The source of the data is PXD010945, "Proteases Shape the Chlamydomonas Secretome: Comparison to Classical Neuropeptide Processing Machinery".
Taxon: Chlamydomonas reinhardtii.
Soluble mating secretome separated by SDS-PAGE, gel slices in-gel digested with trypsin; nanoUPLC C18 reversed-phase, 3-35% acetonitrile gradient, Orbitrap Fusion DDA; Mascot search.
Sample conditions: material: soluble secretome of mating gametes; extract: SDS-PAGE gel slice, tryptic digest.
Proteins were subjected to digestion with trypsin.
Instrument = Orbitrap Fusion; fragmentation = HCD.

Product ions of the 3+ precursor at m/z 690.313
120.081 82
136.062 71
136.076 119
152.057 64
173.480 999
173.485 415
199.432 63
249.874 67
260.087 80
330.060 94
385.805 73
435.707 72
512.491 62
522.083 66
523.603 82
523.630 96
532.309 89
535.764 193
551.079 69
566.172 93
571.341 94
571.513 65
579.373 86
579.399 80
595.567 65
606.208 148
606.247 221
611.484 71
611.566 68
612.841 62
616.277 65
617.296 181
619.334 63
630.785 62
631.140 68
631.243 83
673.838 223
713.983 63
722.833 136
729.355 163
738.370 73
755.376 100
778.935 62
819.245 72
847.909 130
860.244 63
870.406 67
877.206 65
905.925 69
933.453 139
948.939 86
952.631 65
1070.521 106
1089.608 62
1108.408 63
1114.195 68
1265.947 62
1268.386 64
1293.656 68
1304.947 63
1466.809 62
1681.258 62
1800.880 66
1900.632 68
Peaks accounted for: y(7) 755.376, y(8) +D 870.406, y(8)^2 435.707, y(10) +TV 1070.521, y(10)^2 535.764, y(11)^2 +Y 617.296, y(12)^2 +L 673.838, y(15)^2 +GYQ 847.909, y(17)^2 +SD 948.939, b(3) +GDS 260.087, y(13)-NH3^2 729.355, immonium Y 136.076
Best hit: GDSDGYQLYTVDHDTGGLR
Probability correct: 0.90
Other contenders: -
PTMs: none
Elemental formula: C87H129N25O34
Monoisotopic mass: 2067.9134 Da
Cleavages seen: 8 of 18
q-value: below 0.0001
Organism: Chlamydomonas reinhardtii
Observed mass: 2067.917 Da